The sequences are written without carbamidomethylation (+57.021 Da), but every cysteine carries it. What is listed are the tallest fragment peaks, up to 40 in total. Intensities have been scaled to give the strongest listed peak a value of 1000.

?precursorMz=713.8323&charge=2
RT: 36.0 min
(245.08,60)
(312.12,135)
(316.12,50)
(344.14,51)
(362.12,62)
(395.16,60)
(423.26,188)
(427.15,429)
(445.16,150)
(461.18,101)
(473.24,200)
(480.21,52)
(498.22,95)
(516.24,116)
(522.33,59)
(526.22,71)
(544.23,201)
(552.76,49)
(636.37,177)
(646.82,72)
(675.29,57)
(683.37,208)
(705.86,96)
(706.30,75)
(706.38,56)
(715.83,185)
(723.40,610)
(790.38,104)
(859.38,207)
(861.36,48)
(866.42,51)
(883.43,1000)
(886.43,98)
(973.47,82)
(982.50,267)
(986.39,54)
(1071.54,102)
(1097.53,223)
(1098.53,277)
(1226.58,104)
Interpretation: EAEDVCSNVYIK
ID confidence: 0.99
Modifications: only the fixed ones | Calculated monoisotopic mass: 1425.6446 Da | Explained intensity: 71% | Bond coverage: 8 of 11 | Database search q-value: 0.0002 | Precursor neutral mass: 1425.650 Da | Stretches of unproven order: E1-A2, Y10-K12
Peak identities: 245.08 int ED; 312.12 b3-H2O; 316.12 int AED; 362.12 int CSN; 423.26 y3; 427.15 b4-H2O; 445.16 b4; 461.18 int VCSN; 516.24 a5; 522.33 y4; 526.22 b5-H2O; 544.23 b5; 636.37 y5; 706.38 y6-NH3; 723.40 y6; 866.42 y7-NH3; 883.43 y7; 982.50 y8; 986.39 b9-H2O; 1097.53 y9; 1098.53 y9 iso1; 1226.58 y10

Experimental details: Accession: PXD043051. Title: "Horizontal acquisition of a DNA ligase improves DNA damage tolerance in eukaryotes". Taxonomy: Adineta vaga. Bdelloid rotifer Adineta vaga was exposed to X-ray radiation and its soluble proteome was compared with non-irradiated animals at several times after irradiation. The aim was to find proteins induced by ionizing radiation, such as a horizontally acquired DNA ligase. Digestion was done with trypsin. Recorded on timsTOF Pro.